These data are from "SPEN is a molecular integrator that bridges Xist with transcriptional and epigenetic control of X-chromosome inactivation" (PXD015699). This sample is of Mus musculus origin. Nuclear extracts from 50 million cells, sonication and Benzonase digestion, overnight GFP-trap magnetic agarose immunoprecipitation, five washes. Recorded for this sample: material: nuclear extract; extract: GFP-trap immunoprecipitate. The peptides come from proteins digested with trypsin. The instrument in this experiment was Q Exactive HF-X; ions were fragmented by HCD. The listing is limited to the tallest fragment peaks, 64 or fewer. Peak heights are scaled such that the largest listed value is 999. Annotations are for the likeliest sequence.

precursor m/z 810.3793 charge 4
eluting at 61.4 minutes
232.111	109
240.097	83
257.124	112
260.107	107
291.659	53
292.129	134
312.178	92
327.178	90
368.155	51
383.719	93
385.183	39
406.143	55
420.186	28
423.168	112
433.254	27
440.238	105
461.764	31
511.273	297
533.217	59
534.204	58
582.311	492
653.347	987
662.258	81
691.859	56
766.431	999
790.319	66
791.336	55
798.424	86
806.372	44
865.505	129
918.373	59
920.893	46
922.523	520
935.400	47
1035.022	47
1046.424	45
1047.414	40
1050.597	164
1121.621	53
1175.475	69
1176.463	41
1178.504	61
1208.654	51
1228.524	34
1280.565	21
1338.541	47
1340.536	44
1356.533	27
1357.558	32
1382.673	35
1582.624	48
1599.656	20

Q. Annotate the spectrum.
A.
* 312.178 = y2 +HR
* 440.238 = y3 +Q
* 511.273 = y4 +A
* 582.311 = y5 +A
* 291.659 = y5^2
* 653.347 = y6 +A
* 327.178 = y6^2
* 766.431 = y7 +I
* 383.719 = y7^2
* 865.505 = y8 +V
* 433.254 = y8^2
* 922.523 = y9 +G
* 461.764 = y9^2
* 1121.621 = y11 +AQ
* 1208.654 = y12 +S
* 691.859 = y14^2 +SS
* 260.107 = b2 +QM
* 423.168 = b3 +Y
* 935.400 = b7
* 1599.656 = b12
* 406.143 = b3-NH3
* 533.217 = b4-H2O
* 534.204 = b4-NH3
* 662.258 = b5-NH3
* 790.319 = b6-NH3
* 918.373 = b7-NH3
* 1046.424 = b8-H2O
* 1047.414 = b8-NH3
* 1175.475 = b9-H2O
* 1176.463 = b9-NH3
* 1338.541 = b10-H2O
* 791.336 = b12-H2O^2
* 1178.504 = b20-H2O^2
* 1228.524 = b21-NH3^2
* 232.111 = a2
* 257.124 = internal QQ
* 292.129 = internal YQ
* 385.183 = internal QQQ
* 420.186 = internal YQQ

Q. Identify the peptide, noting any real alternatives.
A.
1) QMYQQQQEEYKDWASSSAQGVIAAAQHR, firm

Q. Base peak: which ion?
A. The m/z 766.431 peak is y7, meaning the last 7 residues (IAAAQHR), charge 1+.

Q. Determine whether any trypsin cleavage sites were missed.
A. 1 missed, following K11.

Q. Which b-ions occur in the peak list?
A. b2, b3, b7 and b12.

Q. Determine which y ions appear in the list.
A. y2, y3, y4, y5, y6, y7, y8, y9, y11, y12 and y14.